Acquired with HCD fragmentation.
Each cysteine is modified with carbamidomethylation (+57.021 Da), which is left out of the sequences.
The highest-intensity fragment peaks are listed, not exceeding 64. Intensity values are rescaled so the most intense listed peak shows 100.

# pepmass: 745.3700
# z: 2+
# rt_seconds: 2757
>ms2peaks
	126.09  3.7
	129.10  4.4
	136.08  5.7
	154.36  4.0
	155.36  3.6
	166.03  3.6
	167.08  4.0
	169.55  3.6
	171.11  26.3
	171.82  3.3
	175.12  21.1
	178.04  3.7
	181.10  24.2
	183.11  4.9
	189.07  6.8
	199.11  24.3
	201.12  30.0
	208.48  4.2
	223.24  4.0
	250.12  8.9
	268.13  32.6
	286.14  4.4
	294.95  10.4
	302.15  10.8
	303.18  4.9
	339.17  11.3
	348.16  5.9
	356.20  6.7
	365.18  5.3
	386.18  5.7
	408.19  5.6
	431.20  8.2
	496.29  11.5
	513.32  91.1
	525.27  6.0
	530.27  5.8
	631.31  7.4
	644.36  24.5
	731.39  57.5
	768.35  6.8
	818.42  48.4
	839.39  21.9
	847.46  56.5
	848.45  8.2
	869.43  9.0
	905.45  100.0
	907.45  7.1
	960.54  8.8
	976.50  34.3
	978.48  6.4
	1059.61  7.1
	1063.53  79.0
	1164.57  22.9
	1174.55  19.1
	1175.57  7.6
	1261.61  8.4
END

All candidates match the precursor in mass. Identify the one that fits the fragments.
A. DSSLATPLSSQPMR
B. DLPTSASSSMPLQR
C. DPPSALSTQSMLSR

B (DLPTSASSSMPLQR). Looking at matched b and y ions, we get 2 for A, 12 for B and 1 for C.

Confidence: very high
Assigned peaks: 171.11: internal-PT-CO | 175.12: y1 | 181.10: internal-PT-H2O | 199.11: internal-PT | 201.12: a2 | 303.18: y2 | 496.29: y4-NH3 | 513.32: y4 | 631.31: y12 2+ | 644.36: y5 | 731.39: y6 | 818.42: y7 | 905.45: y8 | 976.50: y9 | 1063.53: y10 | 1164.57: y11 | 1261.61: y12